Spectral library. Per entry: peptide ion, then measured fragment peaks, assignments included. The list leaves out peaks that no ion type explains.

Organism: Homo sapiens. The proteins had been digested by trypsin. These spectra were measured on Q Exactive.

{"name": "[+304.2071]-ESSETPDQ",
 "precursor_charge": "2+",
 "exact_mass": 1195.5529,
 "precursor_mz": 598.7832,
 "mz": [262.103,341.145,359.156,434.256,460.202,521.288,608.320,709.369,737.362,810.414,820.400,838.410],
 "intensity": [235,99,781,97,66,55,111,93,657,86,134,999],
 "annotation": ["y2","y3-H2O","y3","b1","y4","b2","b3","a4","b4","a5","b5-H2O","b5"]}
Probability correct: 0.99

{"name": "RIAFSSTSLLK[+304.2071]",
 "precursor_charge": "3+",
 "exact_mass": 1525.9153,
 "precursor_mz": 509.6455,
 "mz": [305.214,451.319,488.296,557.319,564.403,575.328,644.350,662.361,677.486,745.398,763.407,764.519,822.445,832.429,850.440,935.532,963.526],
 "intensity": [56,999,50,39,529,78,32,51,36,84,52,26,63,398,300,150,283],
 "annotation": ["cleaved tag","y1","b4","b5-H2O","y2","b5","b6-H2O","b6","y3","b7-H2O","b7","y4","a8","b8-H2O","b8","a9","b9"]}
Probability correct: 0.99

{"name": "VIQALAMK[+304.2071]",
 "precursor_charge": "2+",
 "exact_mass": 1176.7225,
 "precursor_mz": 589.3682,
 "mz": [305.213,313.185,341.217,395.228,412.253,451.318,483.291,525.339,582.359,596.376,653.396,766.480,837.517],
 "intensity": [49,141,296,46,283,524,48,52,759,65,999,400,303],
 "annotation": ["cleaved tag","internal IQA","b3","b4-NH3","b4","y1","y6^2","b5","y2","b6","y3","y4","y5"]}
Probability correct: 0.99